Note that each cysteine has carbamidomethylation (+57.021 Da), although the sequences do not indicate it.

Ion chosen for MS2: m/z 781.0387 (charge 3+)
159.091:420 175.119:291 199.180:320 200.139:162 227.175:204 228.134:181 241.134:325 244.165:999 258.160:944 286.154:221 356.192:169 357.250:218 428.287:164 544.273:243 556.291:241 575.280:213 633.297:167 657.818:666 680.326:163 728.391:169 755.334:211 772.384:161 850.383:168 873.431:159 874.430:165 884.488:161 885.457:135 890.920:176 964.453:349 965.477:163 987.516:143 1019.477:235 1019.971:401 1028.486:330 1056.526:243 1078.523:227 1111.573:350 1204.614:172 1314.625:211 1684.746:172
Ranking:
1. WVQFDDDNPIPQREEDIPK, probable
PTMs: none
Chemical formula: C104H153N27O35
Precursor mass error: -3.4 ppm
Intensity explained: 50%
Backbone bonds with an ion: 6 of 18
Precursor neutral mass: 2340.094 Da
Order taken from the database: W1-V2, D5-I10, P11-D16, P18-K19
What each peak is: y2+ = 244.165; y3+ = 357.250; y9+ = 1111.573; y9++ = 556.291; y15++ = 890.920; y16++ = 964.453; y17++ = 1028.486; b2+ = 286.154; y17-H2O++ = 1019.477; y17-NH3++ = 1019.971; a2+ = 258.160; int. VQ-CO = 200.139; int. VQ = 228.134; int. PQREED = 755.334; Imm-W = 159.091

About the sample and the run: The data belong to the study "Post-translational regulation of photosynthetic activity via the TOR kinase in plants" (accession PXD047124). This sample is of Nicotiana benthamiana origin. The sample: material: leaf; treatment: biotin labelling; time: 2 h; extract: streptavidin enrichment of biotinylated proteins. Digestion enzyme: trypsin. Precursors were fragmented using HCD; instrument: Q Exactive.